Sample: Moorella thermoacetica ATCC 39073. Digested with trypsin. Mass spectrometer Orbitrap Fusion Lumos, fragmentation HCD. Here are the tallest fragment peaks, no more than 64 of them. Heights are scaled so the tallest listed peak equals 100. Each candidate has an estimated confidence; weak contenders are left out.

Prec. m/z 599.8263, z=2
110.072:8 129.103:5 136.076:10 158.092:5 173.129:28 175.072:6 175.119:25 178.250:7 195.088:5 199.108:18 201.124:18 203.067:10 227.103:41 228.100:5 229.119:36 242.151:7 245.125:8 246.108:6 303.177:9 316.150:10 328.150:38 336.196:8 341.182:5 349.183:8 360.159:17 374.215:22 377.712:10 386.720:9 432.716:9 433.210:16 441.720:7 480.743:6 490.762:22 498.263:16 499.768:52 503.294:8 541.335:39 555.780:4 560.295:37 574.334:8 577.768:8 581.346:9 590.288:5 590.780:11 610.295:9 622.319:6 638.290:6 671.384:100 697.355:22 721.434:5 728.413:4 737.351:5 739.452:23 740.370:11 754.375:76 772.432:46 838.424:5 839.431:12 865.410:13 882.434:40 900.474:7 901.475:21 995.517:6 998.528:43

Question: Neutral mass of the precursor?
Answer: Multiplying (m/z − 1.00728) by 2 gives a neutral mass of 1197.638 Da.

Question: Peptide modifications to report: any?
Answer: No, none.

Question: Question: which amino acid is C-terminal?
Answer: Arginine, R.

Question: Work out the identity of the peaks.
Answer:
mz,ion
175.119,y1 +R
503.294,y5
574.334,y6 +A
671.384,y7 +P
336.196,y7^2
772.432,y8 +T
386.720,y8^2
901.475,y9 +E
998.528,y10 +P
499.768,y10^2
201.124,b2 +SL
158.092,y1-NH3
245.125,y2-NH3
377.712,y8-H2O^2
490.762,y10-H2O^2
173.129,a2
242.151,int(GAL)
328.150,int(PET)

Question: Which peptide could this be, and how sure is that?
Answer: SLPETPAGALSR
Chance of being right: 99%